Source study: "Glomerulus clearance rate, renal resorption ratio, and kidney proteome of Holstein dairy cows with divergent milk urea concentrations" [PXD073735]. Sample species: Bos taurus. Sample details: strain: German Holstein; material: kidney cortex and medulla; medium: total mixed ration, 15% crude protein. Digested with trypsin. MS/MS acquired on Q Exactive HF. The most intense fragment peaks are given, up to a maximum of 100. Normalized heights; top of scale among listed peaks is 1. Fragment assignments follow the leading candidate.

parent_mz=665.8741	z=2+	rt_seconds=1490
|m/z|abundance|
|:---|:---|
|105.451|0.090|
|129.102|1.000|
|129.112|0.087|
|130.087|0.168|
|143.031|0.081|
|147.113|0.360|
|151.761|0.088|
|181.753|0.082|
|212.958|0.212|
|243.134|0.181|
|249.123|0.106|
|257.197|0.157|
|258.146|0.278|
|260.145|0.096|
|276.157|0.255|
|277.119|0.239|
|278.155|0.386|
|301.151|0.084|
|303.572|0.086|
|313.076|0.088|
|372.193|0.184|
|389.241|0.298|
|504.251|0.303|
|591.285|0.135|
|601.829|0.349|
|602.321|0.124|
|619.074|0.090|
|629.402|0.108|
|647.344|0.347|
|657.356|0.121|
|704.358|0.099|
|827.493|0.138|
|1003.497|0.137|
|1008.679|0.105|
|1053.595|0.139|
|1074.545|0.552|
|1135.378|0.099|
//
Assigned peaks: 147.11 [y1]; 278.16 [y2]; 504.25 [y4]; 591.29 [y5]; 704.36 [y6]; 1003.50 [y9]; 1074.55 [y10]; 601.83 [y11++]; 257.20 [b2]; 827.49 [b8]; 1053.60 [b10]; 129.10 [y1-H2O]; 130.09 [y1-NH3]; 260.15 [y2-H2O]; 657.36 [prec-NH3++]; 243.13 [internal LE]
Candidates:
* KKAGLELSPEMK | secure, 99%
Modifications: none; Molecular formula: C58H103N15O18S; Calculated monoisotopic mass: 1329.7326 Da; Matched intensity: 58%; Cleavages seen: 8 of 11; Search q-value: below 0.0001; Organism: Bos taurus; Order not fixed by the main ion series: G4-E6, P9-E10